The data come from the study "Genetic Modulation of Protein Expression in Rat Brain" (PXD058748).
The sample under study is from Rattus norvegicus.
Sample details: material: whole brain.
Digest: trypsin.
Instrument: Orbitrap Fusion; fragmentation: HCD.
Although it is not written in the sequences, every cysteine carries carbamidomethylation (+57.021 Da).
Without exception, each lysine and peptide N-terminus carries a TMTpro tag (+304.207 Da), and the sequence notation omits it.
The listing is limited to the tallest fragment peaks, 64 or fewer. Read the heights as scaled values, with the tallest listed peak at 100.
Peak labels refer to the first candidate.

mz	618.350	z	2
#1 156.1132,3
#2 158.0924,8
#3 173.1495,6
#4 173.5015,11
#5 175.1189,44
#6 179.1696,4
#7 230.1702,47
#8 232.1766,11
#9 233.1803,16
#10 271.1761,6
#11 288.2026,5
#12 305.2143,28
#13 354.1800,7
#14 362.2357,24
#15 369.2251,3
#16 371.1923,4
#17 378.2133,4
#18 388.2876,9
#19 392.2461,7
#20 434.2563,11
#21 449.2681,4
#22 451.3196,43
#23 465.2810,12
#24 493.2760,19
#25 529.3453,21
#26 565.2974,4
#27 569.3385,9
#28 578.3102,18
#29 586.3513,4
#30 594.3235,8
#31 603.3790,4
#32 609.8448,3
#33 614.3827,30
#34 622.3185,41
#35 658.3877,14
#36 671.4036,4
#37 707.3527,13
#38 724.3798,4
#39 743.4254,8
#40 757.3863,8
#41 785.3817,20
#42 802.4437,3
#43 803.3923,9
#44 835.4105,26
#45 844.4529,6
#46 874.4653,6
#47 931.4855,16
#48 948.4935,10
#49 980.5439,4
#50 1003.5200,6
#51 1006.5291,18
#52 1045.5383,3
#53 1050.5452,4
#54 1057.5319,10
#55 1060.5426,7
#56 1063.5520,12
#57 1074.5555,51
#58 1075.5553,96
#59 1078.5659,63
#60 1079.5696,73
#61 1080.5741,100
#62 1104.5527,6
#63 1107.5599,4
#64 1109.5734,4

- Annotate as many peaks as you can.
  158.09: y1-NH3 | 175.12: y1 | 271.18: y2-NH3 | 288.20: y2 | 305.21: intact tag | 392.25: b1 | 449.27: b2 | 529.35: y4 | 578.31: b3 | 658.39: y5 | 707.35: b4 | 835.41: b5 | 844.45: y7 | 948.49: b6

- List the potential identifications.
  SGEEQLLR
Confidence in the match: secure
Next best: nothing close

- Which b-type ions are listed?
  b1, b2, b3, b4, b5 and b6.

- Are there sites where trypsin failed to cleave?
  Missed cleavages: none.

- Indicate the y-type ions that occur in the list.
  y1, y2, y4, y5 and y7.

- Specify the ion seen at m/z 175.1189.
  The signal at m/z 175.1189 is annotated y1: the last residue (R), charge 1+.